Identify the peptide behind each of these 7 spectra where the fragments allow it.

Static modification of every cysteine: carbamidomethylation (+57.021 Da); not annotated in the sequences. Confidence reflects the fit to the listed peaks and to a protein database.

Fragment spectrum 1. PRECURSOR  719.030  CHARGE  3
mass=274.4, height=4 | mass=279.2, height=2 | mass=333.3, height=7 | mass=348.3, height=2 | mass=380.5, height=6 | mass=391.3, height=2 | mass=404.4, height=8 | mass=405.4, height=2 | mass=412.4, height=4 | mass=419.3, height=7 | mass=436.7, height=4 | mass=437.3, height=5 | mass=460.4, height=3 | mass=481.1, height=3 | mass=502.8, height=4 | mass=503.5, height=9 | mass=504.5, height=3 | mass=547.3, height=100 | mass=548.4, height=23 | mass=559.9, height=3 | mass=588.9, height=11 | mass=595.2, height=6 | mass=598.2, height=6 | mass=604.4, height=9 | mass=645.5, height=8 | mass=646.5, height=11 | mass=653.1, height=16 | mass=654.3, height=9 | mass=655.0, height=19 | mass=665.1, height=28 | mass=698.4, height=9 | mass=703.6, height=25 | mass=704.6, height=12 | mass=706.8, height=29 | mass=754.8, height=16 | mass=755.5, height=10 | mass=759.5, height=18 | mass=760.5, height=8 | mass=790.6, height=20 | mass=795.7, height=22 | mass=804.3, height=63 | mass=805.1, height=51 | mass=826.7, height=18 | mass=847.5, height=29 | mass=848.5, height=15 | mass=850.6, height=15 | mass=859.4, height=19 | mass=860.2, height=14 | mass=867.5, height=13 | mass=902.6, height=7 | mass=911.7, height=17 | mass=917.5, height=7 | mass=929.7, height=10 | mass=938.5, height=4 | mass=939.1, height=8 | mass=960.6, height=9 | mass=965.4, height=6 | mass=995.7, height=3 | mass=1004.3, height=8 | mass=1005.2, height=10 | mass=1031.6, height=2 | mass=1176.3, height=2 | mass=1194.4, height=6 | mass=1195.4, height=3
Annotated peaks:
547.3  y4
274.4  y4++
646.5  y5 +V
703.6  y6 +G
850.6  y7 +F
965.4  y8 +D
867.5  y15++
960.6  y17++ +VS
559.9  b10++
653.1  b12++ +AD
754.8  b14++ +FG
804.3  b15++ +V
795.7  b15-H2O++
548.4  y4 isotope
704.6  y6 isotope
Proposed peptide: YAVSYHVLNAADFGVPQFR as its M+1 isotope
Estimated confidence: 0.98
Other candidates: none
Measured neutral mass: 2154.068 Da (M+1 peak)

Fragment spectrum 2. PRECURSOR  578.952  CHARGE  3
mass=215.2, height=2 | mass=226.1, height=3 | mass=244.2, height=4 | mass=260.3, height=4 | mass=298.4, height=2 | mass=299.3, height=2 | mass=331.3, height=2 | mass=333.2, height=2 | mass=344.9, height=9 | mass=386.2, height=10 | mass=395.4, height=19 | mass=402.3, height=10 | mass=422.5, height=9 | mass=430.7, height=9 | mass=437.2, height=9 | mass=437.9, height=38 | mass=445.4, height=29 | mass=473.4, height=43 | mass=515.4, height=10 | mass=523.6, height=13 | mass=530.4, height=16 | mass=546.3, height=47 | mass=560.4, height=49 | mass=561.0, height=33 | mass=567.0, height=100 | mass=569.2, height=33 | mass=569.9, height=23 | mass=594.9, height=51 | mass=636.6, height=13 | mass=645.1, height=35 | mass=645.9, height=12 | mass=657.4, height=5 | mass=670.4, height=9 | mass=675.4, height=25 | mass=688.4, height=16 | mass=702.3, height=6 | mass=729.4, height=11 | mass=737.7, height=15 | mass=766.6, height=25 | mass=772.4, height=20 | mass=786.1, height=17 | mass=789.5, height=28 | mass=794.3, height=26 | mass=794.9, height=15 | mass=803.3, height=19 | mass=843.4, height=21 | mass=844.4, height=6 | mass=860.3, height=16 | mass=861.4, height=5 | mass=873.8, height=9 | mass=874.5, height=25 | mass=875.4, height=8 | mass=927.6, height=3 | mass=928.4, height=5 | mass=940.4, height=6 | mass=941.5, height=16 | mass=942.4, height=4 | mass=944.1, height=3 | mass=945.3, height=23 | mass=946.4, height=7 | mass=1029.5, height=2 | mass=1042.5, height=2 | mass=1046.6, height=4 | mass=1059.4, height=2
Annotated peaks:
260.3  y2 +IK
331.3  y3 +A
445.4  y5 +GG
546.3  y6 +T
675.4  y7 +E
789.5  y8 +N
395.4  y8++
860.3  y9 +A
430.7  y9++
1046.6  y11 +DA
299.3  b3 +LAN
688.4  b6 +ELM[+15.9949]
803.3  b7 +D
874.5  b8 +A
437.9  b8++
945.3  b9 +A
473.4  b9++
1059.4  b10 +N
530.4  b10++
594.9  b11++ +E
702.3  b14++ +TGG
794.3  b16++ +AI
657.4  y7-H2O
386.2  y8-H2O++
1029.5  y11-NH3
766.6  y15-H2O++
670.4  b6-H2O
927.6  b9-H2O
928.4  b9-NH3
1042.5  b10-NH3
645.1  b12++ or y13-H2O++
861.4  y9 isotope
875.4  b8 isotope
946.4  b9 isotope
Proposed peptide: LANELM[+15.9949]DAANETGGAIK as its M+1 isotope
Estimated confidence: 0.99
Other candidates: none
Measured neutral mass: 1733.834 Da (M+1 peak)

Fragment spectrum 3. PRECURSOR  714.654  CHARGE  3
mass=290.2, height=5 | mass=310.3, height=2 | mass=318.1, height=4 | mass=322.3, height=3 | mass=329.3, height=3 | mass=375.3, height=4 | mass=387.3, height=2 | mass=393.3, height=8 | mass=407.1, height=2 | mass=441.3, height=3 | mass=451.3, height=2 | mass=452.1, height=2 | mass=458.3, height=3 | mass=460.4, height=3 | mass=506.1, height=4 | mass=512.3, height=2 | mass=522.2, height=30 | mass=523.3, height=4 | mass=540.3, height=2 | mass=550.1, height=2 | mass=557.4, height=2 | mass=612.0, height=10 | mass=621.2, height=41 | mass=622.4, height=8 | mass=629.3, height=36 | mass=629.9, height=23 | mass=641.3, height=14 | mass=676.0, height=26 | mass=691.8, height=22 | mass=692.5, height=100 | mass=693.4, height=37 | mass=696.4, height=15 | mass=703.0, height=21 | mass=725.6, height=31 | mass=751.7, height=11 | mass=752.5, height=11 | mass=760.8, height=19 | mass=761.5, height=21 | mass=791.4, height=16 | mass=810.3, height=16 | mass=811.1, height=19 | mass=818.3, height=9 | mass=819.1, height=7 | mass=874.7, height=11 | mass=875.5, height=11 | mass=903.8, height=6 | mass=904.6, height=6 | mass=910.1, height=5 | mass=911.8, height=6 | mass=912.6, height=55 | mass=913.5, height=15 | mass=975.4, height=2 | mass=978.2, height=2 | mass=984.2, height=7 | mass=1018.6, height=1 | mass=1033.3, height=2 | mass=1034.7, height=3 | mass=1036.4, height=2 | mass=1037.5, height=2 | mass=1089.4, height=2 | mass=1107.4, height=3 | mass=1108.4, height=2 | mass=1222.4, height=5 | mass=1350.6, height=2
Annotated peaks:
322.3  y2 +M[+15.9949]R
393.3  y3 +A
522.2  y4 +E
621.2  y5 +V
692.5  y6 +A
791.4  y7 +V
460.4  y8++ +Q
818.3  y15++
912.6  y17++ +GM
978.2  y18++ +M
318.1  b2 +WM
506.1  b4 +GM
1036.4  b9
1107.4  b10 +A
1222.4  b11 +D
612.0  b11++
1350.6  b12 +Q
676.0  b12++
760.8  b14++ +VA
810.3  b15++ +V
984.2  b18++ +EAM[+15.9949]
751.7  b14-H2O++
290.2  a2
725.6  y13++ or b13++
874.7  b16++ or y16-H2O++
523.3  y4 isotope
622.4  y5 isotope
693.4  y6 isotope
1037.5  b9 isotope
1108.4  b10 isotope
Proposed peptide: WMGMGEKDTADQVAVEAM[+15.9949]R as its M+1 isotope
Estimated confidence: 0.99
Other candidates: none
Measured neutral mass: 2140.940 Da (M+1 peak)

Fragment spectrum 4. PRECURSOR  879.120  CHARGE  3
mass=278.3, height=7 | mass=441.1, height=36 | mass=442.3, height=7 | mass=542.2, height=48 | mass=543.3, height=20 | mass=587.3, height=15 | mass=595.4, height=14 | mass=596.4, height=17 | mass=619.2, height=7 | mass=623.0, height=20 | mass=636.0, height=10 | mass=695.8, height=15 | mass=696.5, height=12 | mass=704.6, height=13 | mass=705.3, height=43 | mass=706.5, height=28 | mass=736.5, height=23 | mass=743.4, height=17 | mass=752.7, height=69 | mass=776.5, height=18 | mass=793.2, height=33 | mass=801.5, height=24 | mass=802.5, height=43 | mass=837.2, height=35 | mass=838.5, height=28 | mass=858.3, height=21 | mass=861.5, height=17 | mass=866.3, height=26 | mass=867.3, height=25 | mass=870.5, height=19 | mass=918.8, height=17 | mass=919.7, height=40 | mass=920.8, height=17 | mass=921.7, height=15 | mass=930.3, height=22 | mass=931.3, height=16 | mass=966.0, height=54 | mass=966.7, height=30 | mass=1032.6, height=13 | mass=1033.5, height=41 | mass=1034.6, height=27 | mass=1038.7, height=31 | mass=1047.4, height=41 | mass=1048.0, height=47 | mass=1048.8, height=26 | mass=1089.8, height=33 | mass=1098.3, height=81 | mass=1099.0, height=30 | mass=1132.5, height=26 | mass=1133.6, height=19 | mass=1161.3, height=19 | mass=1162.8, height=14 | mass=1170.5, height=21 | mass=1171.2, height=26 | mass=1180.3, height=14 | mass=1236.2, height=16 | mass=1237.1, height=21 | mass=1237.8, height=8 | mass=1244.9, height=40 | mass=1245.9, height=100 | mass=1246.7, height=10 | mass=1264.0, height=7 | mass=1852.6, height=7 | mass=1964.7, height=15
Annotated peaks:
278.3  y2 +MK
441.1  y3 +Y
542.2  y4 +T
705.3  y5 +Y
776.5  y6 +A
1033.5  y8 +EQ
1132.5  y9 +V
837.2  y14++
596.4  b11++
695.8  b13++ +AQ
752.7  b14++ +L
866.3  b16++ +VE
930.3  b17++ +Q
966.0  b18++ +A
1048.0  b19++ +Y
1098.3  b20++ +T
1244.9  b22++ +YM
1048.8  y18-H2O++
587.3  b11-H2O++
623.0  b12-H2O++
743.4  b14-H2O++
793.2  b15-H2O++
1038.7  b19-H2O++
1170.5  b21-H2O++
1236.2  b22-H2O++
442.3  y3 isotope
543.3  y4 isotope
1034.6  y8 isotope
1133.6  y9 isotope
Proposed peptide: N[+0.9840]GVHIIDLVQTAQLVEQAYTYMK
Estimated confidence: 0.95
Other candidates: none
Measured neutral mass: 2634.338 Da

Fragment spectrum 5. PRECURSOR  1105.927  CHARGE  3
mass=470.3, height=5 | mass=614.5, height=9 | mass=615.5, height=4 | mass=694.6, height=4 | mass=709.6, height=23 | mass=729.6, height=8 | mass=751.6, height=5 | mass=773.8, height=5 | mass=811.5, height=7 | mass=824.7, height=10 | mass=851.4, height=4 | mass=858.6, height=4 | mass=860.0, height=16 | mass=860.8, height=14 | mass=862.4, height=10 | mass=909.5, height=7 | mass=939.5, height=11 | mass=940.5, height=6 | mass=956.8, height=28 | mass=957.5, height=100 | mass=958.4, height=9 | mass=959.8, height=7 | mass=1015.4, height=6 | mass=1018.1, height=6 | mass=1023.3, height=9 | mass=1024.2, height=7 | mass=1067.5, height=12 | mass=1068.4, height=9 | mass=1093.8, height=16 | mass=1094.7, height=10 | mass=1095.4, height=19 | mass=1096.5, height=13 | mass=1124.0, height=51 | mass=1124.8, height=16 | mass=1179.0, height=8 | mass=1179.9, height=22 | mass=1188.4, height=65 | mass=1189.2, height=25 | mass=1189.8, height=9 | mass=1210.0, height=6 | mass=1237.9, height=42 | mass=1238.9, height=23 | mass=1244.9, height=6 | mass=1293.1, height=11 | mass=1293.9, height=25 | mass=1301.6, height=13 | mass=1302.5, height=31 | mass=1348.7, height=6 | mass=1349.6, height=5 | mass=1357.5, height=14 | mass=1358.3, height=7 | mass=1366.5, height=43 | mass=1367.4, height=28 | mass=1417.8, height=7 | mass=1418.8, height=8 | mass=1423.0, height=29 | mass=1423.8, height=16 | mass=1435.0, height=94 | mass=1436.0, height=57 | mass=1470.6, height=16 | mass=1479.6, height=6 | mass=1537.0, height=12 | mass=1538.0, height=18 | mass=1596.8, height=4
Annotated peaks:
614.5  y5
729.6  y6 +D
858.6  y7 +E
957.5  y8 +V
1417.8  y12
709.6  y12++
860.0  y15++ +ATE
909.5  y16++ +V
1023.3  y18++ +QV
1095.4  y20++ +GS
1124.0  y21++ +G
1188.4  y22++ +E
1237.9  y23++ +V
1301.6  y24++ +Q
1366.5  y25++ +E
1423.0  y26++ +L
1537.0  y28++ +DL
470.3  b4
939.5  b8
1189.8  y10-H2O
615.5  y5 isotope
958.4  y8 isotope
Proposed peptide: LQDLLEQVEGGSQVVATEPIHIVEDITKPR as its M+2 isotope
Estimated confidence: 0.95
Other candidates: none
Measured neutral mass: 3314.759 Da (M+2 peak)

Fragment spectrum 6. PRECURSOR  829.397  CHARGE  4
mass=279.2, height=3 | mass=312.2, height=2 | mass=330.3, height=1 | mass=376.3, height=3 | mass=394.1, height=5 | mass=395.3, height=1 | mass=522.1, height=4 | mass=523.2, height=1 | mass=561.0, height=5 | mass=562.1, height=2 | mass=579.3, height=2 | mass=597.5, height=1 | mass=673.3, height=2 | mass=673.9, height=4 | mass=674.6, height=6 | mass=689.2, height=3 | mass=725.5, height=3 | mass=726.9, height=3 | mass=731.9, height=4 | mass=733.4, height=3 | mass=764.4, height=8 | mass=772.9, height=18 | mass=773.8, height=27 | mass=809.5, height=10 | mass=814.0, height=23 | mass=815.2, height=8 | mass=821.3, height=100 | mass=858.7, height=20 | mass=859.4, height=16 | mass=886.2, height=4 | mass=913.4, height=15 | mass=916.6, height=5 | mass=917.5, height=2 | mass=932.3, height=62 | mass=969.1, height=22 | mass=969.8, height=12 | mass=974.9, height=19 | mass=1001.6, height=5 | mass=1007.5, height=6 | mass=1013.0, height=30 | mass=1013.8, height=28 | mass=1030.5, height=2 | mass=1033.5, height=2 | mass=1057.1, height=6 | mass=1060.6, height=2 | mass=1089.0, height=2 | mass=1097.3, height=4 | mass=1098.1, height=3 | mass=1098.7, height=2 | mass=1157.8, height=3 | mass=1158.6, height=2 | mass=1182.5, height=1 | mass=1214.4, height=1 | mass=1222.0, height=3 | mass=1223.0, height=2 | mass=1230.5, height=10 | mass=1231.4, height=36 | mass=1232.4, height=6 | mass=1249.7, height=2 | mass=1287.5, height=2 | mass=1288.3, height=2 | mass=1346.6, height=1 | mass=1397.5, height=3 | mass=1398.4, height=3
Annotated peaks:
733.4  y5
1007.5  y7 +HH
673.9  y10++ +PEL
772.9  y12++ +PT
1097.3  y17++
731.9  y17+++
1230.5  y20++ +PGI
858.7  y21+++ +I
1397.5  y23++ +GY
974.9  y24+++ +Q
1013.0  y25+++ +D
279.2  b2 +M[+15.9949]M
394.1  b3 +D
522.1  b4 +Q
1398.4  b12
764.4  b13++ +E
1033.5  b18++
523.2  b4 isotope
Proposed peptide: M[+15.9949]MDQGYIPGIEFEKDPTPELHHWTLWK
Estimated confidence: 0.60
Other candidates: MM[+15.9949]DQGYIPGIEFEKDPTPELHHWTLWK - 0.35
Measured neutral mass: 3313.559 Da

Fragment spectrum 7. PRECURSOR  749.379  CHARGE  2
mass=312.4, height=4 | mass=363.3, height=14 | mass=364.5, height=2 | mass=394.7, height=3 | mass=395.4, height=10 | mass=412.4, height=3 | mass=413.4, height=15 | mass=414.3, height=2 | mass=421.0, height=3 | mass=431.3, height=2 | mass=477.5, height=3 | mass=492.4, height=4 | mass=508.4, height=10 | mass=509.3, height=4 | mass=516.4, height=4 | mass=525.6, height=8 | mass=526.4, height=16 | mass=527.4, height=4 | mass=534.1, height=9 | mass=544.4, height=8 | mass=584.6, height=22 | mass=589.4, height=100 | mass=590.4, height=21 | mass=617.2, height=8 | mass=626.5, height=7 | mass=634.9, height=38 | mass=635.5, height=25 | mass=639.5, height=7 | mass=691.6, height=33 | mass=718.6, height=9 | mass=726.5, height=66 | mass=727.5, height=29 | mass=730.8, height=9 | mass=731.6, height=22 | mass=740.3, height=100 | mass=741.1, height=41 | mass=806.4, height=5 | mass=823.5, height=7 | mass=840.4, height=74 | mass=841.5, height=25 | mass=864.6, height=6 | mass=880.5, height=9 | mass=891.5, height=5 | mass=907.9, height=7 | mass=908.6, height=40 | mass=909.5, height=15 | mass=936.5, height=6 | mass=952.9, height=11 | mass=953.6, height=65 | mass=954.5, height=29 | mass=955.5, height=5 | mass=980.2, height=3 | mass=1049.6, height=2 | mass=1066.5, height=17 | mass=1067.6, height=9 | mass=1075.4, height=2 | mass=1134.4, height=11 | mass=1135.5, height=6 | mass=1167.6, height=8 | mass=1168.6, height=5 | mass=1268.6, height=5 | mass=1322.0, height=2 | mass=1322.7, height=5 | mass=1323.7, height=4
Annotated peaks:
363.3  y3 +GMR
492.4  y4 +E
589.4  y5 +P
726.5  y6 +H
840.4  y7 +N
953.6  y8 +L
477.5  y8++
1066.5  y9 +L
534.1  y9++
1167.6  y10 +T
584.6  y10++
1268.6  y11 +T
634.9  y11++
691.6  y12++ +I
431.3  b4
544.4  b5 +L
908.6  b8 +LNH
1322.7  b12
823.5  y7-NH3
936.5  y8-NH3
1049.6  y9-NH3
312.4  b3-H2O
413.4  b4-H2O
526.4  b5-H2O
639.5  b6-H2O
891.5  b8-NH3
516.4  a5
740.3  p-H2O++
364.5  y3 isotope
414.3  b4-H2O isotope
527.4  b5-H2O isotope
590.4  y5 isotope
727.5  y6 isotope
841.5  y7 isotope
909.5  b8 isotope
954.5  y8 isotope
1067.6  y9 isotope
1168.6  y10 isotope
1323.7  b12 isotope
Proposed peptide: DITTLLNHPEGMR as its M+1 isotope
Estimated confidence: 0.99
Other candidates: none
Measured neutral mass: 1496.743 Da (M+1 peak)

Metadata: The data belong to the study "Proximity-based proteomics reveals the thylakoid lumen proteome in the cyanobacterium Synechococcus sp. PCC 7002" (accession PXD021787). The study's record names Synechococcus sp. and Picosynechococcus sp. PCC 7002. Digestion: trypsin. Data acquired on Q Exactive HF-X. Fragment m/z values are accurate only to about 0.5.